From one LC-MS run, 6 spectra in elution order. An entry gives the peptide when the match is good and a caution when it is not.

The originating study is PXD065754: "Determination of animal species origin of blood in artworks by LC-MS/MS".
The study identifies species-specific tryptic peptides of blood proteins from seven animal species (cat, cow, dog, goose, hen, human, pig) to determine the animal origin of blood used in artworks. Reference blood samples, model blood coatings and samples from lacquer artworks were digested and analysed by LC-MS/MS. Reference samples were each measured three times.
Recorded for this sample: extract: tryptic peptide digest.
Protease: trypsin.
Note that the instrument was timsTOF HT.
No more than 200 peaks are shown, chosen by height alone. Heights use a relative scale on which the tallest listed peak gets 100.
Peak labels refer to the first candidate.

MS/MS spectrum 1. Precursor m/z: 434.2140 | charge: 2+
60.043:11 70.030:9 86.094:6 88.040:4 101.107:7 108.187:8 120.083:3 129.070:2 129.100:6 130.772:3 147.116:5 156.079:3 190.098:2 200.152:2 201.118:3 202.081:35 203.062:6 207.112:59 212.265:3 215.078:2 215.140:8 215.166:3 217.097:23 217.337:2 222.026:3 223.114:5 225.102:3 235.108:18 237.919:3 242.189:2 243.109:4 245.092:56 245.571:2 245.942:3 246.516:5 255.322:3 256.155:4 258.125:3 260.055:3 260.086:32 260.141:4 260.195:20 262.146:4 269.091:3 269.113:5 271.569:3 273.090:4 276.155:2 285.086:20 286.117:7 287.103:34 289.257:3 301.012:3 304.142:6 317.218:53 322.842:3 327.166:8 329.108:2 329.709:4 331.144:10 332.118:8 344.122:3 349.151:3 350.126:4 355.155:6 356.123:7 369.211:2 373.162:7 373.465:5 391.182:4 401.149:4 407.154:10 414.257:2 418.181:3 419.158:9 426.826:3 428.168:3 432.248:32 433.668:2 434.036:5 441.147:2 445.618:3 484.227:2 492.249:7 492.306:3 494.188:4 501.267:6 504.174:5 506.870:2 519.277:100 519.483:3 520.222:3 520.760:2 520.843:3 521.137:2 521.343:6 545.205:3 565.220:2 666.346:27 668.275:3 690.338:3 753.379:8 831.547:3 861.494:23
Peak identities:
imm. D: 88.040
imm. K: 101.107
imm. F: 120.083
b2: 202.081
internal SDG: 260.086
y5^2: 260.141
y2: 260.195
y3: 317.218
b3-H2O: 331.144
b3: 349.151
internal FSDG: 407.154
b4-NH3: 419.158
y4: 432.248
y5-H2O: 501.267
y5: 519.277
y6: 666.346
y7: 753.379
Leading candidate: NSFSDGLK
How sure: 99%
Close rivals: none in contention
Precursor mass error: +0.1 ppm
Backbone bonds with an ion: 6 of 7
Precursor neutral mass: 866.413 Da

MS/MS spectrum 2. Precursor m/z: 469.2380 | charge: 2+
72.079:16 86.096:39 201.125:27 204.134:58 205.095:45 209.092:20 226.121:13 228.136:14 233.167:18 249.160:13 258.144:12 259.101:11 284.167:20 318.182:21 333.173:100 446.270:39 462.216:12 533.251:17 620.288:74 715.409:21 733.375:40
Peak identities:
imm. L/I: 86.096
y1: 204.134
b2: 205.095
b3: 318.182
y2: 333.173
y3: 462.216
y4: 533.251
y5: 620.288
y6: 733.375
Leading candidate: GFLSAEEK[+57.0215]
How sure: 35%
Close rivals: none in contention
Precursor neutral mass: 936.461 Da

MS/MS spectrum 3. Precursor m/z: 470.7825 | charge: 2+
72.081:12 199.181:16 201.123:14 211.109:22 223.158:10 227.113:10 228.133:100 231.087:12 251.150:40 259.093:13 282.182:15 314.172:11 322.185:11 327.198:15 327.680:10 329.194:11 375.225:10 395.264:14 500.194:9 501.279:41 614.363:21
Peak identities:
imm. V: 72.081
b2-NH3: 211.109
b2: 228.133
b3: 327.198
y3: 329.194
y5: 501.279
y6: 614.363
Leading candidate: VQVLTAGPR
How sure: 75%
Close rivals: none in contention
Precursor neutral mass: 939.550 Da

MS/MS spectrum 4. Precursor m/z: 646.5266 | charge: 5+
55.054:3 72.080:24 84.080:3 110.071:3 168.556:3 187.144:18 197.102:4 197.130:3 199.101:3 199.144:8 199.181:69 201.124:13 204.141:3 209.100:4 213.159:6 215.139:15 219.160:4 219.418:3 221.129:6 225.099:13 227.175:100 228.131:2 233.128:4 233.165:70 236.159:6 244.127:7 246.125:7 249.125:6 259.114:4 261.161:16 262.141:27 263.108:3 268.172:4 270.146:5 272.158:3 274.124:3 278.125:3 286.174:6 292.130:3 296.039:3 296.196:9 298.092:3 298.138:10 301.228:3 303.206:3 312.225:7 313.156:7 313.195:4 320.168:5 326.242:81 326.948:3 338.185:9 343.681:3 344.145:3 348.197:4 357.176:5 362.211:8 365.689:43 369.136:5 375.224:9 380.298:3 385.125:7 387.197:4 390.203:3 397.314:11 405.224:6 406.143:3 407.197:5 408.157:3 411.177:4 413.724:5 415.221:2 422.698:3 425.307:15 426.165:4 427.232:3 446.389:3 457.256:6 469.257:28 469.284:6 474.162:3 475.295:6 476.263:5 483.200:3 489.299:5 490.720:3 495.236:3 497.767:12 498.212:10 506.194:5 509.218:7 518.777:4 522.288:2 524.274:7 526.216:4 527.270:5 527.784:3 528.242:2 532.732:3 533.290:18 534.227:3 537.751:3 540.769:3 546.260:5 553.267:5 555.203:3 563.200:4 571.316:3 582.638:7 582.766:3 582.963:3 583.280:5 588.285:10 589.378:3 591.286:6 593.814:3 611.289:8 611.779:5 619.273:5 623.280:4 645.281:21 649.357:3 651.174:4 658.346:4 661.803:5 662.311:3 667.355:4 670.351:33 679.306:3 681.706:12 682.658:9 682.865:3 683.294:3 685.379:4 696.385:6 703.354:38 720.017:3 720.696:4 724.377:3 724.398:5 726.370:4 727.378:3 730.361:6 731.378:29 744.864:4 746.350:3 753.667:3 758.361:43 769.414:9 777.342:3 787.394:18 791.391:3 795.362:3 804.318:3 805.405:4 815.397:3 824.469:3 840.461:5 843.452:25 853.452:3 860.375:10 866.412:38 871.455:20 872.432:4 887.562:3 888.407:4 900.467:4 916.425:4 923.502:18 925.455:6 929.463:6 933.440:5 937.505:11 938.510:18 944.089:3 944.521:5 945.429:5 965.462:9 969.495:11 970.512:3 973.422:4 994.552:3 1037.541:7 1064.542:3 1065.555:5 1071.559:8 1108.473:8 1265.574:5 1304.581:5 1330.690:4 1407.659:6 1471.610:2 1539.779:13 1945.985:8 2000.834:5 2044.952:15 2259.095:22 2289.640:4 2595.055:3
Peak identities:
imm. V: 72.080
imm. K-NH3: 84.080
imm. H: 110.071
a2: 233.165
y2-H2O: 244.127
b2: 261.161
y2: 262.141
internal TPA: 270.146
internal ASL: 272.158
internal TLA: 286.174
internal LLV: 326.242
b3: 348.197
internal AC[+57.0215]H: 369.136
y3: 375.224
internal SHC[+57.0215]: 385.125
internal PAVH: 405.224
y9^2: 469.257
internal PAVHA: 476.263
internal LSHC[+57.0215]: 498.212
internal AC[+57.0215]HH: 506.194
b9-H2O^2: 527.270
y5: 533.290
y6: 670.351
y19^3: 720.017
b6: 758.361
y7: 769.414
y8: 840.461
a7: 843.452
b7-H2O: 853.452
b7: 871.455
b16^2: 929.463
y9: 937.505
b8: 970.512
b9: 1071.559
y14: 1539.779
y18: 2044.952
y20: 2259.095
Leading candidate: FLSHC[+57.0215]LLVTLAC[+57.0215]HHPAE[+57.0215]FTPAVHASLDK
How sure: 70%
Close rivals: none in contention
Precursor neutral mass: 3227.597 Da

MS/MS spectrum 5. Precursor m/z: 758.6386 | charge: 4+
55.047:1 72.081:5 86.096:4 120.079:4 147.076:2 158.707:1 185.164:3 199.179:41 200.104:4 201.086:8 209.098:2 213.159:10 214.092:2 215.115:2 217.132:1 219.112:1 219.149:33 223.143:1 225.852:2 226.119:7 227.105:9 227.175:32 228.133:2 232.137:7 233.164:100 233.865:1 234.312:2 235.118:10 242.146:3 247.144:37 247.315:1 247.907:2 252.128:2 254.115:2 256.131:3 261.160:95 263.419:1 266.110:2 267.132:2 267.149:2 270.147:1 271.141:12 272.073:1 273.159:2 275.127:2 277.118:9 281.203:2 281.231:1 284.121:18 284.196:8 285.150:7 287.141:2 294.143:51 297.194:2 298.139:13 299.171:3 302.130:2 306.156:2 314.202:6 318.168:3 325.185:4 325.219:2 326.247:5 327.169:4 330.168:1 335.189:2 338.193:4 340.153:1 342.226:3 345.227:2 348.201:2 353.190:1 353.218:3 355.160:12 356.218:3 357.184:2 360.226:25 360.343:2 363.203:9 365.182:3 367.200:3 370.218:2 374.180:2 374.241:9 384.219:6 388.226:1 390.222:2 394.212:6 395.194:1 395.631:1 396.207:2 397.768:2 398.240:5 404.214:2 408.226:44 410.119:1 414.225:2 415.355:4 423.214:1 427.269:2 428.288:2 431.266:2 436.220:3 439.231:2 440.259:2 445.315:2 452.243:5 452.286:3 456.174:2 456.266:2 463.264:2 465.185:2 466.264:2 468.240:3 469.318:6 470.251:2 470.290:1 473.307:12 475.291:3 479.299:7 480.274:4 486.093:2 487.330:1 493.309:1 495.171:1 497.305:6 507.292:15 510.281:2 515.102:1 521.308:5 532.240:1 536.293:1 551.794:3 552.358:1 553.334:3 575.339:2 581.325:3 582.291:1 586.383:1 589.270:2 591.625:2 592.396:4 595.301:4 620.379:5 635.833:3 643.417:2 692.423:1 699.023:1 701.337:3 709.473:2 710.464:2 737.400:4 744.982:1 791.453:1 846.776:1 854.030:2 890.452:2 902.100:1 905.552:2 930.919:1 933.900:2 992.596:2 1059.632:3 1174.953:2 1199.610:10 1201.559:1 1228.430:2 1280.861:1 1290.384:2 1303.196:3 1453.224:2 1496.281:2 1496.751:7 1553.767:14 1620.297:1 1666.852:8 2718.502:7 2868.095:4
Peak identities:
imm. V: 72.081
imm. L/I: 86.096
imm. F: 120.079
y1: 147.076
a2: 199.179
b2: 227.175
internal GNV: 271.141
y2-NH3: 277.118
b3: 284.196
y2: 294.143
internal VQA: 299.171
internal PQV: 325.185
y3: 365.182
b4: 398.240
y4: 436.220
internal NPQV: 439.231
b5-H2O: 479.299
b5-NH3: 480.274
b5: 497.305
b7-NH3: 692.423
y12^2: 701.337
Leading candidate: LLGNVLVC[+57.0215]VLAHHFGHDFNPQVQAAFQ
How sure: 90%
Close rivals: none in contention
Precursor mass error: -1.1 ppm
Backbone bonds with an ion: 9 of 26
Precursor neutral mass: 3030.525 Da

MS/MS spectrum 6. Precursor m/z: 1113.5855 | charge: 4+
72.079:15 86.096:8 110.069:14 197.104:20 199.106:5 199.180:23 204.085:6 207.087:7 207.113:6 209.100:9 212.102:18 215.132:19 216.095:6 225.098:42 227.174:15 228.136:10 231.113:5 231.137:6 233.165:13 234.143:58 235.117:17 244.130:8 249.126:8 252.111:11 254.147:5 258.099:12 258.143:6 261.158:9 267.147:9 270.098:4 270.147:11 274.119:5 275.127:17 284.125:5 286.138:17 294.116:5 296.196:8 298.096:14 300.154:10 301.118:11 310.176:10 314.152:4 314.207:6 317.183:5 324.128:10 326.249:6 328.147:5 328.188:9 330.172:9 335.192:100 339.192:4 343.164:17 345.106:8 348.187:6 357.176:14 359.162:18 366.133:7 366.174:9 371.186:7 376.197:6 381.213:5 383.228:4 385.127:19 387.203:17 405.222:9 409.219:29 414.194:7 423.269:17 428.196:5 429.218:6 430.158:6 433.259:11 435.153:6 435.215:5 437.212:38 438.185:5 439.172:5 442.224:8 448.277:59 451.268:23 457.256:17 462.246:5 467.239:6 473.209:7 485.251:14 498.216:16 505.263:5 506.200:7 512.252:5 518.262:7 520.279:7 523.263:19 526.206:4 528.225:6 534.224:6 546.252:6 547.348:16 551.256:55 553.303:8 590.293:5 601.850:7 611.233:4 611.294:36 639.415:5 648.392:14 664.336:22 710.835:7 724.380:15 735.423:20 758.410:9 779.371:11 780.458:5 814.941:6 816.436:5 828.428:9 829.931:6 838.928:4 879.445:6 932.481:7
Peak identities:
imm. V: 72.079
imm. L/I: 86.096
imm. H: 110.069
a2: 199.180
b2: 227.174
y2: 234.143
internal AVS: 258.143
internal TPA: 270.147
b3-H2O: 296.196
b3: 314.207
y3-H2O: 317.183
internal PTE: 328.147
y3: 335.192
internal SHC[+57.0215]: 385.127
internal C[+57.0215]LL: 387.203
internal PAVH: 405.222
internal HASL: 409.219
a4: 423.269
b4-H2O: 433.259
internal C[+57.0215]HH: 435.153
y4: 448.277
b4: 451.268
internal LSHC[+57.0215]: 498.216
y5: 547.348
b5: 611.294
y6: 648.392
b6: 724.380
y7: 735.423
b14^2: 828.428
Leading candidate: LLSHC[+57.0215]LLVTLAC[+57.0215]HHPTEFTPAVHASLDKFFTAVSTVLTSK at M+2
How sure: 90%
Close rivals: none in contention
Backbone bonds with an ion: 12 of 39
Precursor neutral mass: 4450.313 Da (M+2 peak)